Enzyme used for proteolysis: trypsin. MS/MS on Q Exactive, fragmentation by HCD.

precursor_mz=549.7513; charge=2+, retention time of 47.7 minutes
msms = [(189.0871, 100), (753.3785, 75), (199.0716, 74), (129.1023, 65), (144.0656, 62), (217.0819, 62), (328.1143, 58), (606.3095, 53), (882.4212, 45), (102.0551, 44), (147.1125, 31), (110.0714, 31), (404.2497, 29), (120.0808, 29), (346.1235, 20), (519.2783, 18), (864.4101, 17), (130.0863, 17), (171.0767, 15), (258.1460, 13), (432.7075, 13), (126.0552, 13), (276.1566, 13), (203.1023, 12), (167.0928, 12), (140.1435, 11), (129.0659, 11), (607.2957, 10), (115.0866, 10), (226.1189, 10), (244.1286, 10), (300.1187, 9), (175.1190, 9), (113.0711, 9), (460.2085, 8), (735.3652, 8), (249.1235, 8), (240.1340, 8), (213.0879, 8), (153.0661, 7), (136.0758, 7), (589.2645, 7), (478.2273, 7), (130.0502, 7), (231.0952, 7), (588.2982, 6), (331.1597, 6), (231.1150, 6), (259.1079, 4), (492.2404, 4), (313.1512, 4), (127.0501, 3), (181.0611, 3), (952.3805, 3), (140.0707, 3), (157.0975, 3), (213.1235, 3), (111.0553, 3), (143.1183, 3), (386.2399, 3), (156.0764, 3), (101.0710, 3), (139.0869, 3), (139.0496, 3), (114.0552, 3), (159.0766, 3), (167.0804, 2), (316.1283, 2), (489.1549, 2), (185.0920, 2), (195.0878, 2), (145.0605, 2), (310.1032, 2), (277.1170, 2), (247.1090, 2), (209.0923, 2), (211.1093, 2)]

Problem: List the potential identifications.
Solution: DTEFSDKEK
Conf.: 0.99

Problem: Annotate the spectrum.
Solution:
102.0551: imm(E)
120.0808: imm(F)
129.1023: y1-H2O
130.0863: y1-NH3
147.1125: y1
189.0871: a2
199.0716: b2-H2O
217.0819: b2
244.1286: int DK
249.1235: int EF-CO
258.1460: y2-H2O
259.1079: int EF-H2O
276.1566: y2
277.1170: int EF
313.1512: int SDK-H2O
328.1143: b3-H2O
331.1597: int SDK
346.1235: b3
386.2399: y3-H2O
404.2497: y3
432.7075: y7-H2O++
478.2273: int FSDK
492.2404: y8++
519.2783: y4
588.2982: y5-H2O
606.3095: y5
735.3652: y6-H2O
753.3785: y6
864.4101: y7-H2O
882.4212: y7
952.3805: b8

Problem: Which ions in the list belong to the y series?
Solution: y1, y2, y3, y4, y5, y6, y7 and y8.

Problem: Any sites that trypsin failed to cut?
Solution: The sequence shows 1: after K7.

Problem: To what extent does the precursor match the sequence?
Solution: Referenced to the computed m/z of 549.7511, the error is +0.3 ppm.